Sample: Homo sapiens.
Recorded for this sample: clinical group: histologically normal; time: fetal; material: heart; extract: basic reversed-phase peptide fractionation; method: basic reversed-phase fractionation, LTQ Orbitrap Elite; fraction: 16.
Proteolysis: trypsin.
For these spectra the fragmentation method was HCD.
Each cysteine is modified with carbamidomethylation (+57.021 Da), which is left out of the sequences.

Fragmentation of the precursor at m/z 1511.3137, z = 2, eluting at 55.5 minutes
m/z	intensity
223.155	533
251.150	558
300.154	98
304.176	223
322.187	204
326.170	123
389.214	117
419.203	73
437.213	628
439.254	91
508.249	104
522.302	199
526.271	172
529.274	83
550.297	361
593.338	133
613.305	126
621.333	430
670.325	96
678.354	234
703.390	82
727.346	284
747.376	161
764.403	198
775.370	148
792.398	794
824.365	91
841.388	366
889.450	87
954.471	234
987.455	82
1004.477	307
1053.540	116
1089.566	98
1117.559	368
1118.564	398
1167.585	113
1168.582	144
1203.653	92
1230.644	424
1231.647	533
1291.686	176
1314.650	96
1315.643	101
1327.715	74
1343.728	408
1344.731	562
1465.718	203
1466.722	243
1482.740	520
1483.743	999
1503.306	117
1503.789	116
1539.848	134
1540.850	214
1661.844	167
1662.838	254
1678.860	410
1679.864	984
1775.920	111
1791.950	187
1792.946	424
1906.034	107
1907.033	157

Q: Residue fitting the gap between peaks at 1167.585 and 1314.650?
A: Observed 147.065, residue mass 147.068, matched to phenylalanine (F).

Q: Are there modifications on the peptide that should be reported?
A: None.

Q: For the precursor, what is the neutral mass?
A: Evaluating 2 × (m/z − 1.00728) gives 3020.613 Da.

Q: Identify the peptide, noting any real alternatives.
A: HIADLAGNPDLILPVPAFNVINGGSHAGNK
Match confidence: firm
Runners-up: n/a

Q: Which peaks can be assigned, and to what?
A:
m/z 389.214: y4
m/z 526.271: y5
m/z 613.305: y6
m/z 670.325: y7
m/z 727.346: y8
m/z 841.388: y9
m/z 954.471: y10
m/z 1053.540: y11
m/z 1167.585: y12
m/z 1314.650: y13
m/z 1482.740: y15
m/z 1678.860: y17
m/z 1791.950: y18
m/z 251.150: b2
m/z 322.187: b3
m/z 437.213: b4
m/z 550.297: b5
m/z 621.333: b6
m/z 678.354: b7
m/z 792.398: b8
m/z 889.450: b9
m/z 1004.477: b10
m/z 1117.559: b11
m/z 1230.644: b12
m/z 1343.728: b13
m/z 1539.848: b15
m/z 824.365: y9-NH3
m/z 1465.718: y15-NH3
m/z 1661.844: y17-NH3
m/z 304.176: b3-H2O
m/z 419.203: b4-H2O
m/z 775.370: b8-NH3
m/z 987.455: b10-NH3
m/z 223.155: a2
m/z 522.302: a5
m/z 593.338: a6
m/z 764.403: a8
m/z 1089.566: a11
m/z 300.154: int(IAD)
m/z 326.170: int(PDL)
m/z 439.254: int(PDLI)
m/z 529.274: int(PAFNV)
m/z 1118.564: b11 iso1
m/z 1168.582: y12 iso1
m/z 1231.647: b12 iso1
m/z 1315.643: y13 iso1
m/z 1344.731: b13 iso1
m/z 1466.722: y15-NH3 iso1
m/z 1540.850: b15 iso1
m/z 1662.838: y17-NH3 iso1

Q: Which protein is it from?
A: Beta-enolase (ENO3, P13929), residues 133 to 162.

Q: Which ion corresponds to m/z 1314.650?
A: m/z 1314.650 is labelled y13, which refers to the last 13 residues (FNVINGGSHAGNK), charge 1+.